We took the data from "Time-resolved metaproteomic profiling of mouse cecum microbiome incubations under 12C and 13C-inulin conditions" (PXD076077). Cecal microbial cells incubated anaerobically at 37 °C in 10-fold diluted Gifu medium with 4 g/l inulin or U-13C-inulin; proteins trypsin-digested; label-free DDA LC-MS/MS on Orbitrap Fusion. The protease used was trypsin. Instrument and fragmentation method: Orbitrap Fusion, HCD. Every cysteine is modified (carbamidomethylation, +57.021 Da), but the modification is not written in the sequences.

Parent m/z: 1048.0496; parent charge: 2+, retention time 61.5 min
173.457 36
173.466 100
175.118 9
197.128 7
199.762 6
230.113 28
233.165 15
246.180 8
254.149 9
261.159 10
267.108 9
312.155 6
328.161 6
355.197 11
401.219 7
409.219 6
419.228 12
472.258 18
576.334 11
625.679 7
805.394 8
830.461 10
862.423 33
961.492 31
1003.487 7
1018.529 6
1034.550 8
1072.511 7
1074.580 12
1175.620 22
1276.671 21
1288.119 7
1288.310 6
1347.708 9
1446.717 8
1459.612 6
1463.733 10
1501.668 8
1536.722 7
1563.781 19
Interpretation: FLGTLTDATTIVGGGDSTAAVK
Conf.: 0.99
Modified residues: none; Elemental formula: C91H151N23O33; Error: +0.1 ppm; Matched intensity: 37%; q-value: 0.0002; Neutral mass: 2094.085 Da
Assignments: 862.423 (y10+); 961.492 (y11+); 1175.620 (y13+); 1276.671 (y14+); 1563.781 (y17+); 233.165 (a2+); 1074.580 (y12+); 419.228 (b4+); 576.334 (y6+); 261.159 (b2+); 1347.708 (b14+); 246.180 (y2+); 401.219 (b4-H2O+)